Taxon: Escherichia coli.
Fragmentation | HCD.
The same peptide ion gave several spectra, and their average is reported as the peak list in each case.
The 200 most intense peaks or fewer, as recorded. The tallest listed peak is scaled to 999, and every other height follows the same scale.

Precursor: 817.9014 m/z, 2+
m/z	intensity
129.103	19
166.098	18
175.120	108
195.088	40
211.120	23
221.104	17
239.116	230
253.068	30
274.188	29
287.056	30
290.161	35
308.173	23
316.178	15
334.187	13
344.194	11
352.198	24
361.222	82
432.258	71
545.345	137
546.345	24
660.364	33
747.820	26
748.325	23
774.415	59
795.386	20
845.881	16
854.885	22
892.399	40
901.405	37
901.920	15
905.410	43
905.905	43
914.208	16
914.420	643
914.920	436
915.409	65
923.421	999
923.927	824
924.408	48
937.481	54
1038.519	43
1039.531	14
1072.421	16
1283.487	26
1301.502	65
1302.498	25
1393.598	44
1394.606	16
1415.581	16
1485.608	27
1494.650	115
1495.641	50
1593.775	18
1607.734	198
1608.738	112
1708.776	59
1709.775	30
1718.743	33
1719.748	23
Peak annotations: y1 = 175.12, y2 = 274.19, y3 = 361.22, y4 = 432.26, y5 = 545.35, y6 = 660.36, y7 = 774.42, b2 = 239.12, b3 = 352.20, y3-NH3 = 344.19, b2-H2O = 221.10, b3-H2O = 334.19, a2 = 211.12, y5 isotope = 546.35
Rank 1: HTLTC(cam)TFNDLASVR
P(correct): 99%
Order not fixed by the main ion series: H1-T2, T4-F7